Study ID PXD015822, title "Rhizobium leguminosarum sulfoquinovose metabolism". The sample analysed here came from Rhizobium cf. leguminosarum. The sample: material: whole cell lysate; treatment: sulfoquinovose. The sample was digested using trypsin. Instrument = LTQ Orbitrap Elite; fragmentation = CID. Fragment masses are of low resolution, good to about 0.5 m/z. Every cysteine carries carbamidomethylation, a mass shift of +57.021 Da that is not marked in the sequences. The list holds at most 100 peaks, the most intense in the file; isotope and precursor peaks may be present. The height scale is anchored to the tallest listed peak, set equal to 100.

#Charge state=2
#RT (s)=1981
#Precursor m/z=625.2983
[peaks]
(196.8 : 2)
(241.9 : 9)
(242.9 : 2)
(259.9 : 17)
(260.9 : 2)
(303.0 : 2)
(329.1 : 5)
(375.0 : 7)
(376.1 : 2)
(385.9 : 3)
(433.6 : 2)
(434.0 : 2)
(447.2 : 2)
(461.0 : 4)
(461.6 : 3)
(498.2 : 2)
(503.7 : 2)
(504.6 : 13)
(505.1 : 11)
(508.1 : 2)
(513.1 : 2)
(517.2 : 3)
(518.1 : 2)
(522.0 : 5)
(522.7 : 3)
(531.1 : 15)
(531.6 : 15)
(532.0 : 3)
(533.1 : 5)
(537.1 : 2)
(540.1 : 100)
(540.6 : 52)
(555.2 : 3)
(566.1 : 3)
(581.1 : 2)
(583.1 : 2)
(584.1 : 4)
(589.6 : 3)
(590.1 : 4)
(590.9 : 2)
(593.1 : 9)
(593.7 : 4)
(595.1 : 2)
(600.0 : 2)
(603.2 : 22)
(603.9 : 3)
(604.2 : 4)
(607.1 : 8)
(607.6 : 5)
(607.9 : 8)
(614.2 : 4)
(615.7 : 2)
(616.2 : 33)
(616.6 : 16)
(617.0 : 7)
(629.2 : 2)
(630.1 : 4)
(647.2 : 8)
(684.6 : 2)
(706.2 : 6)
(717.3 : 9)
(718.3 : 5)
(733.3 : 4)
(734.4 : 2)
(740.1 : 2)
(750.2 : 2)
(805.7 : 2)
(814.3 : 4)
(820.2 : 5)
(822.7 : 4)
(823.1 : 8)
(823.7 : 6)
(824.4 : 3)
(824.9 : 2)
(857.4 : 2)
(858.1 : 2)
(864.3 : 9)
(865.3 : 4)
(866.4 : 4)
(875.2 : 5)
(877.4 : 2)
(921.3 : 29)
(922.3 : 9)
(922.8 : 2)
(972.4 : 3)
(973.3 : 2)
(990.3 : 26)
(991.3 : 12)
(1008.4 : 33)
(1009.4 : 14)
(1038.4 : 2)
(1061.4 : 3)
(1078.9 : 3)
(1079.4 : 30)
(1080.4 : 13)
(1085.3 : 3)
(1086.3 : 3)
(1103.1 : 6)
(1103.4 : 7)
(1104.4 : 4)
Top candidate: AVASGM(ox)NPMDLK (prob. 99%)
Modifications: oxidation on M6
Mass error: -1.8 ppm
Matched intensity: 56%
Interpreted peaks: 241.9: b3, 259.9: y2, 329.1: b4, 504.6: y9^2+, 533.1: b6, 540.1: y10^2+, 603.2: y5, 616.2: p-18^2+, 629.2: b7-18, 647.2: b7, 717.3: y6, 718.3: y6 isotope, 864.3: y7, 865.3: y7 isotope, 875.2: b9, 921.3: y8, 922.3: y8 isotope, 972.4: b10-18, 990.3: b10, 991.3: b10 isotope, 1008.4: y9, 1009.4: y9 isotope, 1061.4: y10-18, 1079.4: y10, 1080.4: y10 isotope, 1103.4: b11, 1104.4: b11 isotope